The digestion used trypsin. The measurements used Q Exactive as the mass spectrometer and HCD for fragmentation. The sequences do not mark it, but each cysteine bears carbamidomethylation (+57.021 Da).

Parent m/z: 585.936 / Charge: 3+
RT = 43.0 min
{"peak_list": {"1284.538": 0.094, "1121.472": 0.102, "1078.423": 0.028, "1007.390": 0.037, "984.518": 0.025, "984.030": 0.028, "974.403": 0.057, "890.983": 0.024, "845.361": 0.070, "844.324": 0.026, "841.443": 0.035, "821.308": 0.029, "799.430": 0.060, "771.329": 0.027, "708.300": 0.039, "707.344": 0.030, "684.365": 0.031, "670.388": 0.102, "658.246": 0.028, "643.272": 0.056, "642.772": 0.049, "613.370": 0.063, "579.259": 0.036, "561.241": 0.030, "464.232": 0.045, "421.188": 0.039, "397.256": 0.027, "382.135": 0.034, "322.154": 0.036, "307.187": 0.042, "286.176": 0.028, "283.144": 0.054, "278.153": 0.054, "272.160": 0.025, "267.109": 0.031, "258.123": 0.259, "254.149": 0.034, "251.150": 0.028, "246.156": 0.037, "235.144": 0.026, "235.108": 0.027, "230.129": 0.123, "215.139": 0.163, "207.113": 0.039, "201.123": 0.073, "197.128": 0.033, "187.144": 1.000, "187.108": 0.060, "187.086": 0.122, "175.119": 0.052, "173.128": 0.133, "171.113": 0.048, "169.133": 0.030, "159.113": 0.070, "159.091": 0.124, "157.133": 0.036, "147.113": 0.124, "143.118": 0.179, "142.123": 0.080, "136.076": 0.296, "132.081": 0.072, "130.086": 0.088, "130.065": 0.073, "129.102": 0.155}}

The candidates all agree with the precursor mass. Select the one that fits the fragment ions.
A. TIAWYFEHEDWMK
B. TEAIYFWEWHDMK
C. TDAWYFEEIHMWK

Selected: A, TIAWYFEHEDWMK.

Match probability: 99%
Peak identities: y1-H2O at 129.10; y1-NH3 at 130.09; imm. Y at 136.08; y1 at 147.11; imm. W at 159.09; a2 at 187.14; b2-H2O at 197.13; b2 at 215.14; internal-AW-CO at 230.13; internal-AW at 258.12; internal-EH at 267.11; y2 at 278.15; b3 at 286.18; internal-HED at 382.14; internal-AWY at 421.19; y3 at 464.23; y8++ at 561.24; y4 at 579.26; y9++ at 642.77; y9++ M+1 at 643.27; y5 at 708.30; y11++ at 771.33; y6 at 845.36; y7 at 974.40; y8 at 1121.47; y9 at 1284.54